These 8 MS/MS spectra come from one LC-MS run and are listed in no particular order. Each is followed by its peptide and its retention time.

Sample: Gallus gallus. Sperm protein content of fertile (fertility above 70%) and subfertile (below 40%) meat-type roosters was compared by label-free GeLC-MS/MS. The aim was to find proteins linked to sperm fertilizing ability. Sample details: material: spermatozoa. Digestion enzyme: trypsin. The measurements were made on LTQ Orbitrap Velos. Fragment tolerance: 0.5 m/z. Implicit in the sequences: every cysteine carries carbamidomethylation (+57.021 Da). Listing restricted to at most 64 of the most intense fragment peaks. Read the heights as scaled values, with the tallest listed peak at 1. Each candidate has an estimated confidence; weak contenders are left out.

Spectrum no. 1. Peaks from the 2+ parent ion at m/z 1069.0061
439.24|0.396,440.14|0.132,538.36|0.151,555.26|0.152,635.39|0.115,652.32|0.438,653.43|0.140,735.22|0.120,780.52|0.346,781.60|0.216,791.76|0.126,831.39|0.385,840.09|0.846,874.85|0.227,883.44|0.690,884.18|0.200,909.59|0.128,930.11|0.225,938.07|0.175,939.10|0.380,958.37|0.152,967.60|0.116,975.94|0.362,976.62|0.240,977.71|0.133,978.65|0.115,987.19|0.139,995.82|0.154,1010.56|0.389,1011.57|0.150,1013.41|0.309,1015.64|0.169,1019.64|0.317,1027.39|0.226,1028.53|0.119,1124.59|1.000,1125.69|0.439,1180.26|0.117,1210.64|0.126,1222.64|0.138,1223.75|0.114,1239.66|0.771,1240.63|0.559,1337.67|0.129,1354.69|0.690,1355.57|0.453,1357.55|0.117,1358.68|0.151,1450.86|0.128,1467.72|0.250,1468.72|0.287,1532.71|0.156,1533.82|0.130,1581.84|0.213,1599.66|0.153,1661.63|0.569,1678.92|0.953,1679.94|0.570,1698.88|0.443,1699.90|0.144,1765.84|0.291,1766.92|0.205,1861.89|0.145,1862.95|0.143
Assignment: VSGQSPNLDDNTEKNVYEK, confident
Interpreted peaks:
439.24: y3
538.36: y4
652.32: y5
780.52: y6
909.59: y7
1010.56: y8
1124.59: y9
1239.66: y10
1354.69: y11
1581.84: y13
1678.92: y14
840.09: y14++
1765.84: y15
883.44: y15++
975.94: y17++
1019.64: y18++
1013.41: b10
1357.55: b13
1599.66: b15
1698.88: b16
1861.89: b17
635.39: y5-NH3
1222.64: y10-NH3
1337.67: y11-NH3
1210.64: b12-H2O
1468.72: b14-NH3
1467.72: y12 or b14-H2O
440.14: y3 isotope
653.43: y5 isotope
781.60: y6 isotope
1011.57: y8 isotope
1125.69: y9 isotope
1223.75: y10-NH3 isotope
1240.63: y10 isotope
1355.57: y11 isotope
1679.94: y14 isotope
1699.90: b16 isotope
1766.92: y15 isotope
1862.95: b17 isotope
RT: 29.3 min

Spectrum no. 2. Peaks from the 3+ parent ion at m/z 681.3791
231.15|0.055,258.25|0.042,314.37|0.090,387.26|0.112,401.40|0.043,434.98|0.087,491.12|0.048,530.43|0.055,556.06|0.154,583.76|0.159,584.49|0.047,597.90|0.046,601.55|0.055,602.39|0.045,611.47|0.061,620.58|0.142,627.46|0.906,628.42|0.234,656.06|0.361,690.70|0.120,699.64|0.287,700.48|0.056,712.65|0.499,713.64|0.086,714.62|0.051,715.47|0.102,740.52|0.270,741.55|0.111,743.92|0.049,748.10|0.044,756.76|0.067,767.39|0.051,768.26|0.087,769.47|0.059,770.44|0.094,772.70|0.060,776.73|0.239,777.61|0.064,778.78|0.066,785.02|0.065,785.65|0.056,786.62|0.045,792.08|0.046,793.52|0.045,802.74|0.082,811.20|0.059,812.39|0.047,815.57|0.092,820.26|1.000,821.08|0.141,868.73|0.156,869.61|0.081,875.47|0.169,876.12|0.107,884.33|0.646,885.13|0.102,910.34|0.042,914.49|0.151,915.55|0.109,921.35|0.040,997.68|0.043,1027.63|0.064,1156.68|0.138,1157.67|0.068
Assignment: QFQSQLAELEKLPEILR, confident
Interpreted peaks:
401.40: y3
530.43: y4
627.46: y5
314.37: y5++
740.52: y6
868.73: y7
434.98: y7++
997.68: y8
556.06: y9++
620.58: y10++
656.06: y11++
712.65: y12++
776.73: y13++
820.26: y14++
884.33: y15++
258.25: b2-H2O
387.26: b3-NH3
715.47: b6-NH3
914.49: b8-H2O
1027.63: b9-H2O
1156.68: b10-H2O
699.64: b12-H2O++
628.42: y5 isotope
741.55: y6 isotope
869.61: y7 isotope
915.55: b8-H2O isotope
1157.67: b10-H2O isotope
RT: 81.2 min

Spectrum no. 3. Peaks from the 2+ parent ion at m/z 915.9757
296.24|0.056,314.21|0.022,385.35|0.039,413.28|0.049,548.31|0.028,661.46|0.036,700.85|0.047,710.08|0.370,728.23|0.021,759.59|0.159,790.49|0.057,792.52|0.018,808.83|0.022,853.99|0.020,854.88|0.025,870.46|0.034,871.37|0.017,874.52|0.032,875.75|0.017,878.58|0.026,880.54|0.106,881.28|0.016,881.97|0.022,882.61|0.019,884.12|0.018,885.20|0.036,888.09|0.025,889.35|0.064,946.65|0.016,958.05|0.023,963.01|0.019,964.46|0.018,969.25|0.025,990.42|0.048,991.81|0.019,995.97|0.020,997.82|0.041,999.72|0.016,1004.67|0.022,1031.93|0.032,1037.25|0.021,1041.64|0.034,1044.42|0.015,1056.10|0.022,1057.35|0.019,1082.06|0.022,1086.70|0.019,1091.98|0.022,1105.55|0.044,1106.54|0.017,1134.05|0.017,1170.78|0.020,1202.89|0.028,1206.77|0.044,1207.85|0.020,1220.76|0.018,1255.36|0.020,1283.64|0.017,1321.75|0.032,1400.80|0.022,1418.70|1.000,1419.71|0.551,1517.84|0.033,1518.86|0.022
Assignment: ITVVPDTDTVEICGALK, confident
Interpreted peaks:
548.31: y5
661.46: y6
790.49: y7
1105.55: y10
1206.77: y11
1321.75: y12
1418.70: y13
710.08: y13++
1517.84: y14
759.59: y14++
413.28: b4
1041.64: b10
1400.80: y13-H2O
700.85: y13-H2O++
296.24: b3-H2O
385.35: a4
1106.54: y10 isotope
1207.85: y11 isotope
1419.71: y13 isotope
1518.86: y14 isotope
RT: 66.2 min

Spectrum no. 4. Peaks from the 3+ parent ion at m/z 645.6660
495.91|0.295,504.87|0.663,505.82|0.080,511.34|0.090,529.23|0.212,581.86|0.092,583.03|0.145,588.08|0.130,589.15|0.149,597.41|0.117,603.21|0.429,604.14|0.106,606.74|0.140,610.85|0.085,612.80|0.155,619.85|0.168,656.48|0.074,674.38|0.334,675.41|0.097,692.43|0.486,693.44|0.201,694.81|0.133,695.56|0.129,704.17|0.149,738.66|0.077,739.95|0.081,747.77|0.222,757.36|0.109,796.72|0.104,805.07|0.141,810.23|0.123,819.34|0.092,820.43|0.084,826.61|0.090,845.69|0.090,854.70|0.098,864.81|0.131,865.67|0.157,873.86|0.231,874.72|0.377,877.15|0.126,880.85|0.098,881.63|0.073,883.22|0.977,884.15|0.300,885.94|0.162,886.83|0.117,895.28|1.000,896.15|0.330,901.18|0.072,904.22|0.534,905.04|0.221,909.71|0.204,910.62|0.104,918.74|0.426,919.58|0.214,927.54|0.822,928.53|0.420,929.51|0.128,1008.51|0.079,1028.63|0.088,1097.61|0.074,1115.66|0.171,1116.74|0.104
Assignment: VAGVDRLTDTSKYTGSHK, confident
Interpreted peaks:
529.23: y5
692.43: y6
1008.51: y9
504.87: y9++
747.77: y13++
805.07: y14++
854.70: y15++
883.22: y16++
918.74: y17++
927.54: b9
1028.63: b10
1115.66: b11
704.17: b13++
826.61: b16++
895.28: b17++
511.34: y5-H2O
738.66: y13-H2O++
1097.61: b11-H2O
612.80: y11++ or y17+++
928.53: b9 isotope
1116.74: b11 isotope
RT: 27.8 min

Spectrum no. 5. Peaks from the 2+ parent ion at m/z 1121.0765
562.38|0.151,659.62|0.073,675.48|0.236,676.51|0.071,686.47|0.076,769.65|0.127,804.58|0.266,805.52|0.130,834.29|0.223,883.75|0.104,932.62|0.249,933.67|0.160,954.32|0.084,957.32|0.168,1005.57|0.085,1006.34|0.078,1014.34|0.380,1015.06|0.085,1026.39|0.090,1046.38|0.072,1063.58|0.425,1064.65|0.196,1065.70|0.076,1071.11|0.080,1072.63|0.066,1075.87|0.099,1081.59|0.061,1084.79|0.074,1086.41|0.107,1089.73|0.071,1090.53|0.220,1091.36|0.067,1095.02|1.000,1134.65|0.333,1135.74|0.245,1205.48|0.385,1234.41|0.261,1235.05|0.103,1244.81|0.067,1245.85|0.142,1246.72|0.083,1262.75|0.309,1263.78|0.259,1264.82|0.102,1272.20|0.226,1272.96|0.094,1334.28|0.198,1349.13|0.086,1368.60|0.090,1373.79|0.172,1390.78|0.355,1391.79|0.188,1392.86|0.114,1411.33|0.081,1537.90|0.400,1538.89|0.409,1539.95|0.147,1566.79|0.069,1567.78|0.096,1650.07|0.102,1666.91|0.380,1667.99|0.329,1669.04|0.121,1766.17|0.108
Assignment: TINFVEFQQAMKEICVKR, confident
Interpreted peaks:
562.38: y4
675.48: y5
804.58: y6
932.62: y7
1063.58: y8
1134.65: y9
1262.75: y10
1390.78: y11
1537.90: y12
769.65: y12++
1666.91: y13
883.75: y14++
957.32: y15++
1014.34: y16++
1566.79: b13
1244.81: y10-H2O
1373.79: y11-NH3
686.47: b6-H2O
1089.73: b9-H2O
1090.53: b9-NH3
805.52: y6 isotope
933.67: y7 isotope
1064.65: y8 isotope
1091.36: b9-NH3 isotope
1135.74: y9 isotope
1263.78: y10 isotope
1391.79: y11 isotope
1538.89: y12 isotope
1667.99: y13 isotope
RT: 70.4 min

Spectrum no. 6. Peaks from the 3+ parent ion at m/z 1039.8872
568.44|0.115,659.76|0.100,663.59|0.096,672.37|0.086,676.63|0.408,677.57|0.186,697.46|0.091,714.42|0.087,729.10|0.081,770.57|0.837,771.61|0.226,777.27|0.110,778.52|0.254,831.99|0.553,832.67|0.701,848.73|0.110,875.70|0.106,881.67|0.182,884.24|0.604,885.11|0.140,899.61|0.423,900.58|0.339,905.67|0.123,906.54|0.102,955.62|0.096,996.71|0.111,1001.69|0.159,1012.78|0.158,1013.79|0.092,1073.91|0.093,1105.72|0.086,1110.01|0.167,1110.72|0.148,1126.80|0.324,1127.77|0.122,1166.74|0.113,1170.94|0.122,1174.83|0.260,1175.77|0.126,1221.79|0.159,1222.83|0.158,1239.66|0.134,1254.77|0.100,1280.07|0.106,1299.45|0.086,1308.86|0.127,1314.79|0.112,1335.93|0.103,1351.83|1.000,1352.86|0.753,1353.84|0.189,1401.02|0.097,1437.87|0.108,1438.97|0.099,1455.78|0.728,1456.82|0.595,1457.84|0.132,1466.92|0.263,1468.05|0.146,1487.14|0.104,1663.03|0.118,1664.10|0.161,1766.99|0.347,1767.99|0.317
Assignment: IAVEHLDKISDSFPVDPQNIEPLIQTAK, confident
Interpreted peaks:
770.57: y7
899.61: y8
1012.78: y9
1126.80: y10
1254.77: y11
1351.83: y12
676.63: y12++
1466.92: y13
1663.03: y15
831.99: y15++
905.67: y16++
1170.94: y21++
663.59: b6
778.52: b7
1221.79: b11
1308.86: b12
1455.78: b13
777.27: b14++
1766.99: b16
884.24: b16++
996.71: b18++
1110.01: b20++
1174.83: b21++
1280.07: b23++
881.67: y8-H2O
1001.69: b9-H2O
1437.87: b13-H2O
771.61: y7 isotope
1013.79: y9 isotope
1127.77: y10 isotope
1352.86: y12 isotope
1438.97: b13-H2O isotope
1456.82: b13 isotope
1468.05: y13 isotope
1767.99: b16 isotope
RT: 75.6 min

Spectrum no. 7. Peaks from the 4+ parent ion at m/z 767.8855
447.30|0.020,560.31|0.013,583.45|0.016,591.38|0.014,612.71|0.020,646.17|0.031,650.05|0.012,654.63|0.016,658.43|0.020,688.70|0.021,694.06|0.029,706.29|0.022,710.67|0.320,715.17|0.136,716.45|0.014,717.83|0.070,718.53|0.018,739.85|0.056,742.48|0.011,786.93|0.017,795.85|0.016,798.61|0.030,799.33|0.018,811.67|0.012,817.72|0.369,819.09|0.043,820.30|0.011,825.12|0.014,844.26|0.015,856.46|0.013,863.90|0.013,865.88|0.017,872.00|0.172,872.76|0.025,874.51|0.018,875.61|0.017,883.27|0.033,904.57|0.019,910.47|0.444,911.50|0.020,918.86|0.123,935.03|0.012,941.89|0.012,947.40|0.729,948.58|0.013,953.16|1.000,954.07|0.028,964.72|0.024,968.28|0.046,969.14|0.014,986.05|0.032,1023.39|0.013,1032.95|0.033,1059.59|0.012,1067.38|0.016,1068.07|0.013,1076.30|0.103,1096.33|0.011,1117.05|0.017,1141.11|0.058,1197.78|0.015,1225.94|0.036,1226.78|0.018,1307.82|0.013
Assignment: LVQDYGLESEVAQHLASTYGDKAFEVAK, confident
Interpreted peaks:
964.72: y9
694.06: y13++
819.09: y15++
883.27: y16++
918.86: y17++
968.28: y18++
1076.30: y20++
717.83: y20+++
798.61: y22+++
1225.94: y23++
817.72: y23+++
872.00: y24+++
910.47: y25+++
953.16: y26+++
986.05: y27+++
RT: 75.3 min

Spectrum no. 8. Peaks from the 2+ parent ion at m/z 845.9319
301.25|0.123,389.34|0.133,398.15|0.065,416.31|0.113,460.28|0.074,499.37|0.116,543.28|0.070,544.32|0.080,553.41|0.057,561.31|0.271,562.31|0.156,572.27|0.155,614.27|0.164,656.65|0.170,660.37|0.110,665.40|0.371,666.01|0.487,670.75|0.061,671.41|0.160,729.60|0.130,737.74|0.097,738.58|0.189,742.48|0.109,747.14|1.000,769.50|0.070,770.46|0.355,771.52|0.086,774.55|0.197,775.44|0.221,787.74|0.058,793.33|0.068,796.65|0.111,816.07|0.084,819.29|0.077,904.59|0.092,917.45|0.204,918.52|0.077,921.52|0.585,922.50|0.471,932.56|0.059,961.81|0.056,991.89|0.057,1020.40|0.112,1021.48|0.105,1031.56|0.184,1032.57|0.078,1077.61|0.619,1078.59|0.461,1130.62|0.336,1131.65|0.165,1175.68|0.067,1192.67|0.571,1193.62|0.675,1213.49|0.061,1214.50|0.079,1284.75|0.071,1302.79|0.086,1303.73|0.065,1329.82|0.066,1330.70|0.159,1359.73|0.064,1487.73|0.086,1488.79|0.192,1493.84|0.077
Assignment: VVYHDGVFNVTAGQGK, confident
Interpreted peaks:
389.34: y4
460.28: y5
561.31: y6
660.37: y7
774.55: y8
921.52: y9
1077.61: y11
1192.67: y12
1329.82: y13
665.40: y13++
747.14: y14++
796.65: y15++
499.37: b4
614.27: b5
671.41: b6
770.46: b7
917.45: b8
1031.56: b9
1130.62: b10
1302.79: b12
1359.73: b13
1487.73: b14
543.28: y6-H2O
544.32: y6-NH3
904.59: y9-NH3
1175.68: y12-NH3
1214.50: b11-NH3
1284.75: b12-H2O
742.48: a7
771.52: b7 isotope
918.52: b8 isotope
1032.57: b9 isotope
1078.59: y11 isotope
1131.65: b10 isotope
1303.73: b12 isotope
RT: 42.6 min